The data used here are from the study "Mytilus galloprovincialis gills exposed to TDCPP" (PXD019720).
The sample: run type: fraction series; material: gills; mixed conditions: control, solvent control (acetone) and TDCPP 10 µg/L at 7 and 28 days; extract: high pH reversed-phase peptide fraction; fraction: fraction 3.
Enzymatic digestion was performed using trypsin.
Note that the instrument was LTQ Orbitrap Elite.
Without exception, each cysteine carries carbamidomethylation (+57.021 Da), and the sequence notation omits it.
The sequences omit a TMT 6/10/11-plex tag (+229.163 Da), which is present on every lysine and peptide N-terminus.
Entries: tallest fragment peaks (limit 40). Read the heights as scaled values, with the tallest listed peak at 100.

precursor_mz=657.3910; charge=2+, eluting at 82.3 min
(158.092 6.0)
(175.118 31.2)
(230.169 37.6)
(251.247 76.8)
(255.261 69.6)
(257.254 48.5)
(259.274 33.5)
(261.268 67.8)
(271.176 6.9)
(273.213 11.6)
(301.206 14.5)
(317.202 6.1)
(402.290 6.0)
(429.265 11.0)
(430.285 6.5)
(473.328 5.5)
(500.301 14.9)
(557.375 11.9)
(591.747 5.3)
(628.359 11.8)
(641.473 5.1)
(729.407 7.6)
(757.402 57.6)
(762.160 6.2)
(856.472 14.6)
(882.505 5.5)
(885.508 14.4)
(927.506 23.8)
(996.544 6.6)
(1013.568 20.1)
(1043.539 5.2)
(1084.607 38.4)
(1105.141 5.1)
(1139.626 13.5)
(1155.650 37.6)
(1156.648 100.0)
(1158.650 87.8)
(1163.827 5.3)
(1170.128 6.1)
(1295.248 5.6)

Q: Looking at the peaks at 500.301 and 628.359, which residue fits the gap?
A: The observed gap, 128.058, agrees with the residue mass of glutamine (Q), 128.059.

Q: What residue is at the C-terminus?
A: Arginine, i.e. R.

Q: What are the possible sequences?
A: AQAQEVAVLR (confident)

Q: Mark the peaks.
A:
ion	m/z
y1-NH3	158.092
y1	175.118
intact tag	230.169
y2-NH3	271.176
a1	273.213
b1	301.206
b2	429.265
b3	500.301
y5	557.375
b4	628.359
a5	729.407
b5	757.402
b6	856.472
y8	885.508
b7	927.506
y9-NH3	996.544
y9	1013.568

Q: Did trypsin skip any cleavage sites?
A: There are none.

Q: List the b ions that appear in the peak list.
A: b1, b2, b3, b4, b5, b6 and b7.

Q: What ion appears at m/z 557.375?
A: Ion: y5. m/z: 557.375. Corresponds to the last 5 residues (VAVLR), charge 1+.